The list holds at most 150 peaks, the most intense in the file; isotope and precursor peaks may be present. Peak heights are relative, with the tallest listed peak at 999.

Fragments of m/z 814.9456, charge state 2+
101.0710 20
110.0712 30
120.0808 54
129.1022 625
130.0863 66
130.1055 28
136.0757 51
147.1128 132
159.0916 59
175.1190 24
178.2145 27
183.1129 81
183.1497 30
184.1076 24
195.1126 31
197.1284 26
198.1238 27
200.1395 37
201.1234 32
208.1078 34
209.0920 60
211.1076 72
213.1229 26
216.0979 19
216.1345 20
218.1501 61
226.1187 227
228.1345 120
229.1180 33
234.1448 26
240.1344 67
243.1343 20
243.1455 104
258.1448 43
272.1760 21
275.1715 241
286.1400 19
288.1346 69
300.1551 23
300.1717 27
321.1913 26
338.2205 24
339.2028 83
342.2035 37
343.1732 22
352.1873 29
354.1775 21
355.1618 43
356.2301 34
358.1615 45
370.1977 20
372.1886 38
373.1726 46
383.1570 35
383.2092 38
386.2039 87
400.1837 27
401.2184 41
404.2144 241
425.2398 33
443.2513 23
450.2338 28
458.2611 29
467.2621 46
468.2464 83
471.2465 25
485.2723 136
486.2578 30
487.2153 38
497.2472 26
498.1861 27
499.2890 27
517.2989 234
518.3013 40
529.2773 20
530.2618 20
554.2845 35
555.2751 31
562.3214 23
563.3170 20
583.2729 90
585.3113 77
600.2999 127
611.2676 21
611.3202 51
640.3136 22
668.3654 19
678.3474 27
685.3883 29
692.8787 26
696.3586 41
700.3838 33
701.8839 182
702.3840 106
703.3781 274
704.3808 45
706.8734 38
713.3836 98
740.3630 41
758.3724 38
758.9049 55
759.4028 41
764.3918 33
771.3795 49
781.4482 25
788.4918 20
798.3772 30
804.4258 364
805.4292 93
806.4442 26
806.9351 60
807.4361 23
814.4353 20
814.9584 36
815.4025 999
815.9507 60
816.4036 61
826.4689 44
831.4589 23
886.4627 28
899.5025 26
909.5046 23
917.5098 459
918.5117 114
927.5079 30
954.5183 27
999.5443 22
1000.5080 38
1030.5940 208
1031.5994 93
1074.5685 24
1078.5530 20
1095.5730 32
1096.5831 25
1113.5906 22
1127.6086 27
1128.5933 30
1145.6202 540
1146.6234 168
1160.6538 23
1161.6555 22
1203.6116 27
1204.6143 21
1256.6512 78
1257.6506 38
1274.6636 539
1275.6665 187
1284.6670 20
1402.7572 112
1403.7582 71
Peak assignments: -
Match: unassigned

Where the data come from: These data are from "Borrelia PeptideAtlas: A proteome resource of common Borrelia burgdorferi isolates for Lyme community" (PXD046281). The biological source of the sample is Borreliella burgdorferi. The sample: run type: fraction series; strain: B31-5A4; extract: total proteome, high pH reversed-phase fractionation; fraction: fraction 8.